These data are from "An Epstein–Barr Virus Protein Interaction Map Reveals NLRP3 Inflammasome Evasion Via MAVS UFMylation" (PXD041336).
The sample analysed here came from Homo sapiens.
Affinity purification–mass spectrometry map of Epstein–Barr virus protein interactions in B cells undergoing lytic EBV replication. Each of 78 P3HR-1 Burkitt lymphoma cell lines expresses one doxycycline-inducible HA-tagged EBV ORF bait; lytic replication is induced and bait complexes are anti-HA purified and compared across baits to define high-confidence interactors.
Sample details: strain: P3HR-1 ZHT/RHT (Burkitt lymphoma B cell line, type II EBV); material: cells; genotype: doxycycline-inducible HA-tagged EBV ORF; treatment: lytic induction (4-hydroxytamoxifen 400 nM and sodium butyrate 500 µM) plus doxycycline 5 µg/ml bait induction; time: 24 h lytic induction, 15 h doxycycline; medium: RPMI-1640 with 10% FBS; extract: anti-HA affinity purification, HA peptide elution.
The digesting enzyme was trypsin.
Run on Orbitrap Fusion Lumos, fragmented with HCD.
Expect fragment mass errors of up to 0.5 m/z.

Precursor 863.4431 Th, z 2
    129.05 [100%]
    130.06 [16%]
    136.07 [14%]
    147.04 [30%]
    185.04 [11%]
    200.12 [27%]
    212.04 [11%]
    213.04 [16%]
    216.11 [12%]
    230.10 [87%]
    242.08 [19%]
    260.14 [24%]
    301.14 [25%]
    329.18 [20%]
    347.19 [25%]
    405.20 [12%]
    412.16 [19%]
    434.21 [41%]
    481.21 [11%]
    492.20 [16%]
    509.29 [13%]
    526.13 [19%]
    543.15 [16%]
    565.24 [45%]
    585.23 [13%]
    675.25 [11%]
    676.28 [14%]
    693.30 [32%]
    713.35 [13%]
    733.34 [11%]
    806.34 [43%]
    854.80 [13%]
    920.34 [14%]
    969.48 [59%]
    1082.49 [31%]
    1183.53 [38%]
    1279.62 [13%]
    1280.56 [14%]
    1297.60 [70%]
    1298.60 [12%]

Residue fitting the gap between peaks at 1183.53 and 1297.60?
The peaks are 114.07 apart, matching asparagine (N) with residue mass 114.04.

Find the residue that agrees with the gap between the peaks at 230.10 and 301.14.
A residue mass of 71.04, that of alanine (A), matches the observed gap of 71.04.

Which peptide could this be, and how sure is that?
{"DNAKNTLYLQMSSLK": 0.99}

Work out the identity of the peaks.
y(1)-18 = 129.05, immonium Y = 136.07, y(1) = 147.04, b(2)-18 = 212.04, b(2)-17 = 213.04, b(2) = 230.10, y(2)-18 = 242.08, y(2) = 260.14, b(3) = 301.14, y(3)-18 = 329.18, y(3) = 347.19, b(4)-17 = 412.16, y(4) = 434.21, b(5)-17 = 526.13, b(5) = 543.15, y(5) = 565.24, y(6)-18 = 675.25, y(6)-17 = 676.28, y(6) = 693.30, y(12)^2+ = 713.35, y(7) = 806.34, b(8) = 920.34, y(8) = 969.48, y(9) = 1082.49, y(10) = 1183.53, y(11)-18 = 1279.62, y(11)-17 = 1280.56, y(11) = 1297.60, y(11) isotope = 1298.60

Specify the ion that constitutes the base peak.
At m/z 129.05: y(1)-18, corresponding to the last residue (K), charge 1+ after loss of water.

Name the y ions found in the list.
y1, y2, y3, y4, y5, y6, y7, y8, y9, y10, y11 and y12.

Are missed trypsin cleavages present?
Yes; the enzyme missed 1, after K4.

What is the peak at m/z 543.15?
That's b(5) at m/z 543.15, in other words the first 5 residues (DNAKN), charge 1+.